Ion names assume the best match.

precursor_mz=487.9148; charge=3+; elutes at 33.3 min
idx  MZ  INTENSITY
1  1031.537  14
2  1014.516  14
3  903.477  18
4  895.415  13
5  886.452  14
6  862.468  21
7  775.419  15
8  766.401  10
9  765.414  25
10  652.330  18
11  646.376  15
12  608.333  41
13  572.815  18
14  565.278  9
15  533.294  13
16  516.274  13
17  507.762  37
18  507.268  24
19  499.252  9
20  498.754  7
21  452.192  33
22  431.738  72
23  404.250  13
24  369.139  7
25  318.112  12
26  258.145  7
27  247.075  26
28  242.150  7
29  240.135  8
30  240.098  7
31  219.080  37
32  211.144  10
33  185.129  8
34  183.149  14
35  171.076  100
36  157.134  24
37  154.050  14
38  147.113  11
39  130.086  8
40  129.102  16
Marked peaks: {"147.113": "y1", "404.250": "y3", "533.294": "y4", "646.376": "y5", "775.419": "y6", "903.477": "y7", "1031.537": "y8", "516.274": "y8^2+", "572.815": "y9^2+", "608.333": "y10^2+", "247.075": "b2", "318.112": "b3", "129.102": "y1-H2O", "130.086": "y1-NH3", "258.145": "y2-H2O", "886.452": "y7-NH3", "1014.516": "y8-NH3", "507.268": "y8-H2O^2+", "507.762": "y8-NH3^2+", "219.080": "a2", "157.134": "internal-AI-CO", "185.129": "internal-AI", "242.150": "internal-IQ", "499.252": "internal-IQQE"}
Proposed peptide: N[Deamidated]MAIQQELEKEK
Reliability: 99%
Alternatives: none close
Mass error: +3.1 ppm
Share of listed intensity explained: 53%
Backbone bonds with an ion: 9 of 11
Protein match: STAM-binding protein (STAMBP, O95630)
Residues: 135-146
Order taken from the database: N1-M2, K10-E11

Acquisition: The biological source of the sample is Homo sapiens. Proteins were proteolysed with trypsin. Fragmentation technique: HCD.